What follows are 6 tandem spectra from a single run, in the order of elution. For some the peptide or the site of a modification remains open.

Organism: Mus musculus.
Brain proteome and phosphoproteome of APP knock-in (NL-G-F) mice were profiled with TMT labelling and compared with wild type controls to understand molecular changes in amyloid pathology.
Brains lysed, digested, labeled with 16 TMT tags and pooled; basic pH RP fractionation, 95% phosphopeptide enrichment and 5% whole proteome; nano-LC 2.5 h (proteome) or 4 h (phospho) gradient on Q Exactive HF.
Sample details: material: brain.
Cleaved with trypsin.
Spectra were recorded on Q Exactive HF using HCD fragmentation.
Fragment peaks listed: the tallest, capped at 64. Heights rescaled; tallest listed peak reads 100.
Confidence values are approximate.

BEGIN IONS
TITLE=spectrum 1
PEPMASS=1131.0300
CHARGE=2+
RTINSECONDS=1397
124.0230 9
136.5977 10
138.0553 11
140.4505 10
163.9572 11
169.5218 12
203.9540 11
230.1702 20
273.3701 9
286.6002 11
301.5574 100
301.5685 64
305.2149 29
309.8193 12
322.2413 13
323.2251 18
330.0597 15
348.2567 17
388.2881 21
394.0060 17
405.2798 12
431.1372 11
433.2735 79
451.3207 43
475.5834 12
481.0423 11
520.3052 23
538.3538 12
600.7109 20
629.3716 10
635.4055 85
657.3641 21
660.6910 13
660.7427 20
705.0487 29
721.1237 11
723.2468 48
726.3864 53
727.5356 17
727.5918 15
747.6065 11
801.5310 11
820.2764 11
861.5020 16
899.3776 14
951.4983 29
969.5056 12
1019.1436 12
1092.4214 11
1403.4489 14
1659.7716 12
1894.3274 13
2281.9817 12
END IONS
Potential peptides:
- [+304.2071]-QSHS[+79.9663]PQPSS[+79.9663]PEPSK[+304.2071] [45%]
- [+304.2071]-QSHSPQPS[+79.9663]S[+79.9663]PEPSK[+304.2071] [25%]
- [+304.2071]-QSHS[+79.9663]PQPS[+79.9663]SPEPSK[+304.2071] [25%]
These differ only in where the modification sits.
Assignments for the leading candidate: y(1) (451.32), y(2) (538.35), y(3) (635.41), y(5) (861.50), b(1) (433.27), b(2) (520.31), b(3) (657.36), b(4)-H3PO4 (726.39), b(6)-H3PO4 (951.50), a(1) (405.28), a(3) (629.37), tag ion (305.21)

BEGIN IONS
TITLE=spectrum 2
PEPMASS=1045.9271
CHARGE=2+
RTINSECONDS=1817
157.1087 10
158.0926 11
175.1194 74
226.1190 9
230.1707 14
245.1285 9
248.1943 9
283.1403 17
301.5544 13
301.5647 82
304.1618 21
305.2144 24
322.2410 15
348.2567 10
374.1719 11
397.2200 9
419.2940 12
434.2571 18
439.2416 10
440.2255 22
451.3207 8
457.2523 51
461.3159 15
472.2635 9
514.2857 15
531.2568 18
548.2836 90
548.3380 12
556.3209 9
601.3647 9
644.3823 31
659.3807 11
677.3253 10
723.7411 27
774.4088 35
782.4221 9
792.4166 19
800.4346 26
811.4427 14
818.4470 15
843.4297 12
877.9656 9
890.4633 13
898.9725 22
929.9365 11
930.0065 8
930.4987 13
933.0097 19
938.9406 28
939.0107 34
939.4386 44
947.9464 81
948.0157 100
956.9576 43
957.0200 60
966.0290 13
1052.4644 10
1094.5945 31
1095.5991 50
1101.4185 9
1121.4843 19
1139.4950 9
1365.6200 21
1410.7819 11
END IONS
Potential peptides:
- [+304.2071]-ERS[+79.9663]DS[+79.9663]GGSSSEPFER [80%]
- [+304.2071]-ERS[+79.9663]DSGGSSS[+79.9663]EPFER [5%]
These differ only in where the modification sits.
Assignments for the leading candidate: y(1) (175.12), y(2) (304.16), y(4) (548.28), y(5) (677.33), y(10) (1052.46), b(1) (434.26), y(1)-H2O (157.11), y(1)-NH3 (158.09), y(4)-NH3 (531.26), y(11)-H3PO4 (1121.48), b(3)-H3PO4 (659.38), b(4)-H3PO4 (774.41), internal-EPF (374.17), tag ion (305.21)

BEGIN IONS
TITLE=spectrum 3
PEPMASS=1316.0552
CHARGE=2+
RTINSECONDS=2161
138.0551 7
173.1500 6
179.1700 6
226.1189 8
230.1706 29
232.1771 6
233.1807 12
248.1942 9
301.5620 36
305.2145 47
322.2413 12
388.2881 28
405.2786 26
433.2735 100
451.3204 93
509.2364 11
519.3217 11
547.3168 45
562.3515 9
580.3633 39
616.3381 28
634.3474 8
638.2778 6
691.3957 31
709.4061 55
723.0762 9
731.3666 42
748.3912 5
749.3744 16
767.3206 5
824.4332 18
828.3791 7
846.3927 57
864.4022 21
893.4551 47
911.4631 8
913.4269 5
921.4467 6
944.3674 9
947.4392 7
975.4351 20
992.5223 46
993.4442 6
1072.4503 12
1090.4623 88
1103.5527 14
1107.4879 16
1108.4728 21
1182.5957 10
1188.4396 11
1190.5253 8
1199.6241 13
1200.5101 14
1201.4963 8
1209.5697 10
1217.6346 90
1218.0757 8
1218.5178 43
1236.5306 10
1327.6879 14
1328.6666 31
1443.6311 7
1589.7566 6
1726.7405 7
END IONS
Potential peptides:
- [+304.2071]-QNS[+79.9663]DDEDQPQVS[+79.9663]DEEK[+304.2071] [99%]
Assignments: y(1) (451.32), y(2) (580.36), y(3) (709.41), y(4) (824.43), b(1) (433.27), b(2) (547.32), b(5) (944.37), b(7) (1188.44), y(2)-H2O (562.35), y(3)-H2O (691.40), y(5)-H3PO4 (893.46), y(6)-H3PO4 (992.52), y(8)-H3PO4 (1217.63), y(11)-H3PO4 (1589.76), b(3)-H3PO4 (616.34), b(4)-H3PO4 (731.37), b(5)-H3PO4 (846.39), b(6)-H3PO4 (975.44), b(7)-H3PO4 (1090.46), b(8)-H3PO4 (1218.52), b(10)-H3PO4 (1443.63), a(1) (405.28), a(2) (519.32), internal-QP (226.12), tag ion (305.21)

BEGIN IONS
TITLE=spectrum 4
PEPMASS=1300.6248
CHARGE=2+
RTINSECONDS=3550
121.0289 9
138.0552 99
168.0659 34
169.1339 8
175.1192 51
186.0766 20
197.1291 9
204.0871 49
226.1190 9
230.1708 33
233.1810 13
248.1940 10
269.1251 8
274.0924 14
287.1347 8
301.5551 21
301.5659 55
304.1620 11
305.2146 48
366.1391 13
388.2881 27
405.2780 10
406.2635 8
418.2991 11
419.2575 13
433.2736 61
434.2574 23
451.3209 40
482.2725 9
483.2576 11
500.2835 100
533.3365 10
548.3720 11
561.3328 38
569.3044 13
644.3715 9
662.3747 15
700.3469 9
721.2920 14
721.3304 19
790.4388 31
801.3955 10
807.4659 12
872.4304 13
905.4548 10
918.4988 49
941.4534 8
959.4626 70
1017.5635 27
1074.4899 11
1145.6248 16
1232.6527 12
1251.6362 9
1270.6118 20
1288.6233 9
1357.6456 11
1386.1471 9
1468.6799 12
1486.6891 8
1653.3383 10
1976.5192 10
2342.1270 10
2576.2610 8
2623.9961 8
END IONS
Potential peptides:
- [+304.2071]-QQTQQVQSPVDSATMS[+79.9663]PVER [99%]
Assignments: y(1) (175.12), y(2) (304.16), y(4) (500.28), b(1) (433.27), b(2) (561.33), b(3) (662.37), b(4) (790.44), b(5) (918.50), b(6) (1017.56), b(7) (1145.62), b(8) (1232.65), y(2)-NH3 (287.13), y(4)-H2O (482.27), y(4)-NH3 (483.26), y(5)-H3PO4 (569.30), y(6)-H3PO4 (700.35), y(7)-H3PO4 (801.40), y(8)-H3PO4 (872.43), y(9)-H3PO4 (959.46), y(10)-H3PO4 (1074.49), y(12)-H3PO4 (1270.61), y(13)-H3PO4 (1357.65), b(3)-H2O (644.37), a(1) (405.28), a(2) (533.34), prec-H3PO4++ (1251.64), internal-PV-CO (169.13), internal-PV (197.13), tag ion (305.21)

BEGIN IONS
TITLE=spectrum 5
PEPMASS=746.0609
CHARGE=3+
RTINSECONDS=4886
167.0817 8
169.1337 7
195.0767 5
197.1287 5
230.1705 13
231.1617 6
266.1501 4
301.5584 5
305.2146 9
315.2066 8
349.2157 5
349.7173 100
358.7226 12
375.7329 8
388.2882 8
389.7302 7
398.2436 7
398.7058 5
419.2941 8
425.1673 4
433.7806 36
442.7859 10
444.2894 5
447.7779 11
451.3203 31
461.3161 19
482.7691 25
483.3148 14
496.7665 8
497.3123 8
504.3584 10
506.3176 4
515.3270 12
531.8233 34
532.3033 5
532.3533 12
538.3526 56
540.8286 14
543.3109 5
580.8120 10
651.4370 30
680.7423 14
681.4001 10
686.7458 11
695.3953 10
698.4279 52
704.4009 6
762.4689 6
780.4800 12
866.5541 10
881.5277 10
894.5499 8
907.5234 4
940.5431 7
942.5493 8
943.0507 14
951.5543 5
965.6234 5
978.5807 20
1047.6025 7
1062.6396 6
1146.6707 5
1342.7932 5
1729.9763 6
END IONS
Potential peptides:
- [+304.2071]-RAPS[+79.9663]PVVS[+79.9663]PTELSK[+304.2071] [99%]
Assignments: y(1) (451.32), y(2) (538.35), y(3) (651.44), y(4) (780.48), y(5) (881.53), y(6) (978.58), b(1) (461.32), b(1)++ (231.16), b(2) (532.35), b(3)++ (315.21), b(4)++ (398.71), b(6)++ (496.77), y(4)-H2O (762.47), y(7)-H3PO4 (1047.60), y(8)-H3PO4 (1146.67), y(10)-H3PO4 (1342.79), b(2)-NH3 (515.33), b(4)-H3PO4 (698.43), b(4)-H3PO4++ (349.72), b(5)-H3PO4++ (398.24), b(6)-H3PO4 (894.55), b(6)-H3PO4++ (447.78), b(7)-H3PO4++ (497.31), b(8)-H3PO4++ (580.81), a(2) (504.36), internal-PV-CO (169.13), internal-PV (197.13), tag ion (305.21)

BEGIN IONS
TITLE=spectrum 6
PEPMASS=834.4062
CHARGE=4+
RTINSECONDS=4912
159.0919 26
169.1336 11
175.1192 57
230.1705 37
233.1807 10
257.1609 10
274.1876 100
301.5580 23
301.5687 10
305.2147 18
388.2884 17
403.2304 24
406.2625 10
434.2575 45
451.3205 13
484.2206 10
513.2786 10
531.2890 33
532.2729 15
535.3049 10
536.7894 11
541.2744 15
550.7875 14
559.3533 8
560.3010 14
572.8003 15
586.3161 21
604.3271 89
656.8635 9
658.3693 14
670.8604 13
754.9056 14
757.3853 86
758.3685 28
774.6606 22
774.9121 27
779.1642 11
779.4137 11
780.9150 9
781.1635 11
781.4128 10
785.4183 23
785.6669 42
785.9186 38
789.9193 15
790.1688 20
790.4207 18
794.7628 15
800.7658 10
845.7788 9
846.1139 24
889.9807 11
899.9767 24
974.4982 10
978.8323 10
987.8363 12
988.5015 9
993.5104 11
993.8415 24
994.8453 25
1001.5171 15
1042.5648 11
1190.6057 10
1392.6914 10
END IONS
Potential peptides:
- [+304.2071]-ETS[+79.9663]PTRGEPVPAWEGK[+304.2071]S[+79.9663]PEQEVR [98%]
Assignments: y(1) (175.12), y(2) (274.19), y(3) (403.23), y(4) (531.29), y(6) (757.39), b(1) (434.26), b(2) (535.30), y(2)-NH3 (257.16), y(4)-H2O (513.28), y(9)-H3PO4++ (658.37), y(13)-H3PO4++ (899.98), b(3)-H3PO4 (604.33), b(8)-H3PO4++ (572.80), b(10)-H3PO4++ (670.86), b(12)-H3PO4++ (754.91), a(1) (406.26), internal-PAWE (484.22), internal-PTRGE (541.27), imm. W (159.09), tag ion (305.21)